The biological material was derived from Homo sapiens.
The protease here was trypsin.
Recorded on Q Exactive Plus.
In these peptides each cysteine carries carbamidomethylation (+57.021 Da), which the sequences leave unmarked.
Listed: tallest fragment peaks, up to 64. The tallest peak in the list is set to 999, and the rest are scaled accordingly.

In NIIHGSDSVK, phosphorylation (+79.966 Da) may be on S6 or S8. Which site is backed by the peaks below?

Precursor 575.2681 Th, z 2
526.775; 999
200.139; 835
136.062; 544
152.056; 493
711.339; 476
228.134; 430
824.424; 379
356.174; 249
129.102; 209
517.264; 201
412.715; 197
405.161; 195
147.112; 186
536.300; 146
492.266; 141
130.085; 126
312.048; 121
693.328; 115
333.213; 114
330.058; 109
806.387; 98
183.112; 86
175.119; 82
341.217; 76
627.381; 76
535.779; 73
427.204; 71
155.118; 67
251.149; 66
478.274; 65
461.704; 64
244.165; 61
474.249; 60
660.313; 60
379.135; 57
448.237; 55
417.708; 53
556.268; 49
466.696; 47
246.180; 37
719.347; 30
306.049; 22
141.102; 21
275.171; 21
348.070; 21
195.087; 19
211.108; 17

S6 accounts for y3 at 333.213 and y4 at 448.237, which S8 cannot do. It is on S6, making the peptide NIIHGS[Phospho]DSVK.

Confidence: confident, 99%
Labelled peaks:
a2 200.14
y7-H3PO4 711.34
b2 228.13
y8-H3PO4 824.42
y7-H3PO4²⁺ 356.17
y1-H2O 129.10
y5-H3PO4 517.26
y8-H3PO4²⁺ 412.72
y7²⁺ 405.16
y1 147.11
y1-NH3 130.09
y3 333.21
b3 341.22
int IH 251.15
b4 478.27
y8²⁺ 461.70
y4 448.24
y2 246.18
b7-H3PO4 719.35
int HG 195.09
b2-NH3 211.11